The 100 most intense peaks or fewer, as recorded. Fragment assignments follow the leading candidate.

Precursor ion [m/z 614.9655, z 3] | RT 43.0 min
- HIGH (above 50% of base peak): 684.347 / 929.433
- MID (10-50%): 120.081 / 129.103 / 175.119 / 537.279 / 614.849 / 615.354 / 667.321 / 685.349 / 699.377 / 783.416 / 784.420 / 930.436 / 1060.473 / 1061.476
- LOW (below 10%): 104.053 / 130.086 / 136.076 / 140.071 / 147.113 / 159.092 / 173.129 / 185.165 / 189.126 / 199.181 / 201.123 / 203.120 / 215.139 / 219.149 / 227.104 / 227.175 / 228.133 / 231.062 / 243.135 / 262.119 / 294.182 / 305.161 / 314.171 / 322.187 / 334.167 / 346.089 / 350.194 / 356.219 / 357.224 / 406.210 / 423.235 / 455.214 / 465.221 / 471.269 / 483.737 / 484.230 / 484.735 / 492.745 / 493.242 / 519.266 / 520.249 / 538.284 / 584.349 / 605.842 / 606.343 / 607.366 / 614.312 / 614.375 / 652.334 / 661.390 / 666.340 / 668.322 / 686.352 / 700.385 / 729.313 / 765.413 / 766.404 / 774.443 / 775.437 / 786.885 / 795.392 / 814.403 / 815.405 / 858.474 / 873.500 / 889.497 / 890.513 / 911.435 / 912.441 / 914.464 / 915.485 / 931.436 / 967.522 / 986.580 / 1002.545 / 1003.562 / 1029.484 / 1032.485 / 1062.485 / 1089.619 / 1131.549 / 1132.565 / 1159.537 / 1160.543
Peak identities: 175.119 y1, 322.187 y2, 423.235 y3, 537.279 y4, 684.347 y5, 783.416 y6, 914.464 y7, 1029.484 y8, 201.123 b2, 357.224 b3, 471.269 b4, 584.349 b5, 699.377 b6, 350.194 b6++, 814.403 b7, 929.433 b8, 465.221 b8++, 1060.473 b9, 1159.537 b10, 305.161 y2-NH3, 406.210 y3-NH3, 519.266 y4-H2O, 520.249 y4-NH3, 666.340 y5-H2O, 667.321 y5-NH3, 334.167 y5-NH3++, 765.413 y6-H2O, 911.435 b8-H2O, 173.129 a2, 1032.485 a9, 1131.549 a10, 228.133 internal-NL, 231.062 internal-DD, 262.119 internal-FN, 346.089 internal-DDD, 104.053 imm. M, 120.081 imm. F, 538.284 y4 isotope, 668.322 y5-NH3 isotope, 685.349 y5 isotope, 686.352 y5 2nd isotope, 700.385 b6 isotope, 784.420 y6 isotope, 815.405 b7 isotope, 912.441 b8-H2O isotope, 930.436 b8 isotope, 931.436 b8 2nd isotope, 1061.476 b9 isotope, 1062.485 b9 2nd isotope, 1160.543 b10 isotope
Candidate peptides: {"SIRNLDDDMVFNTFR": "99%"}
Modified residues: none; Calculated mass: 1841.8730 Da; Mass error: +0.9 ppm; Matched intensity: 71%; Bond coverage: 13 of 14; Order not shown by the fragments: S1-I2

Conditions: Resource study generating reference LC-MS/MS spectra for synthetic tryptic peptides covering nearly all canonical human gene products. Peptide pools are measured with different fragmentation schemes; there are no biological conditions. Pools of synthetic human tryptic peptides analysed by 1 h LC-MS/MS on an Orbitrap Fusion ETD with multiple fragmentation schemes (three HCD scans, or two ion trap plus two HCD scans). Experimental condition: run type: standard. The technique used to fragment the peptides was HCD. The sample consists of synthetic peptides.